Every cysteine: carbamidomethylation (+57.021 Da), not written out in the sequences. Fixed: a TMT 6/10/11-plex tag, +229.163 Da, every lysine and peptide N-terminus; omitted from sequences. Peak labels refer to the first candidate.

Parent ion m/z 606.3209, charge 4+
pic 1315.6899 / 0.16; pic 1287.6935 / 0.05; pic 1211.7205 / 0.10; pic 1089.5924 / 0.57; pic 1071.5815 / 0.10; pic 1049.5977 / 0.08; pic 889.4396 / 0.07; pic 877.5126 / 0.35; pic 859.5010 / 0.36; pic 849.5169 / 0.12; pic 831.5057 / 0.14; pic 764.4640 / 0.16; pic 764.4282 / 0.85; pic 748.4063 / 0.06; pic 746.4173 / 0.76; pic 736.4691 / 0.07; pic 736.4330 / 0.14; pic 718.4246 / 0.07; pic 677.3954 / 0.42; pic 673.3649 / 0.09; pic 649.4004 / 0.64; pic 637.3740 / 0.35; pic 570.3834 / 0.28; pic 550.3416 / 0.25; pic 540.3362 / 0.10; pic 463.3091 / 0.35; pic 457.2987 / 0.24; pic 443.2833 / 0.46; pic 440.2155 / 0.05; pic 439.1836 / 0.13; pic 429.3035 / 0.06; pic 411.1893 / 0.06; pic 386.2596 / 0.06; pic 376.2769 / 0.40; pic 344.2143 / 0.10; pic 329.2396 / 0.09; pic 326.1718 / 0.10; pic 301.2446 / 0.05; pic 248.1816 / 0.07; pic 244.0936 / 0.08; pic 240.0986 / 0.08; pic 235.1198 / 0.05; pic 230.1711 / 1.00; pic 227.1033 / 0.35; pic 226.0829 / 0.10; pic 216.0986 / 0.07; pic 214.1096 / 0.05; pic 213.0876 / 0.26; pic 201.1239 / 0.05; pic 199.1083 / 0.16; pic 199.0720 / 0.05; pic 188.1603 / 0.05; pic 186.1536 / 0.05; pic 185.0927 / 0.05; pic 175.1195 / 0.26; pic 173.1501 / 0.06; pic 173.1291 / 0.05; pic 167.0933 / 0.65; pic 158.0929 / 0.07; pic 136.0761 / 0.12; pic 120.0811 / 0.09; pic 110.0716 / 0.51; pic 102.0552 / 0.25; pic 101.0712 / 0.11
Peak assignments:
101.07,Imm-Q
102.06,Imm-E
110.07,Imm-H
173.13,internal SL-CO
185.09,internal PD-CO
199.11,internal PE-CO
201.12,internal SL
213.09,internal PD
216.10,internal QS
226.08,internal NE-H2O
227.10,internal PE
230.17,tag ion
235.12,internal PH
244.09,internal NE
301.24,a1
326.17,internal LPD
329.24,b1
376.28,y1
439.18,internal PDPE
440.22,internal PEVN
443.28,b2
463.31,y2
540.34,b3
550.34,y3
637.37,y4
649.40,a4
677.40,b4
736.43,a5
746.42,b5-H2O
748.41,y5-NH3
764.43,b5
849.52,a6
859.50,b6-H2O
877.51,b6
1071.58,b8-H2O
1089.59,b8
1287.69,a10
1315.69,b10
Interpretation: VNPHSLPDPEVNEQSSSK - secure
PTMs: only the fixed ones | Precursor mass error: +0.1 ppm | Explained intensity: 76% | Bond coverage: 12 of 17 | Species: Homo sapiens | Observed mass: 2421.254 Da | Stretches of unproven order: P7-D8, P9-E10, V11-Q14

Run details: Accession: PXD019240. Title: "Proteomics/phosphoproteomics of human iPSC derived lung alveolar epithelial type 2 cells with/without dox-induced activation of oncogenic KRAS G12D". This one is from Homo sapiens. Sample conditions: strain: iPSC line with NKX2-1 GFP and SFTPC tdTomato reporters; material: iPSC-derived alveolar epithelial type 2 cells; genotype: doxycycline-inducible KRAS G12D in AAVS1; extract: whole proteome; tmt mix: doxycycline vs vehicle. The protein sample was treated with trypsin for digestion. The instrument was Q Exactive HF-X. Where isotope peaks gave a fragment's charge, it was converted to its singly charged m/z.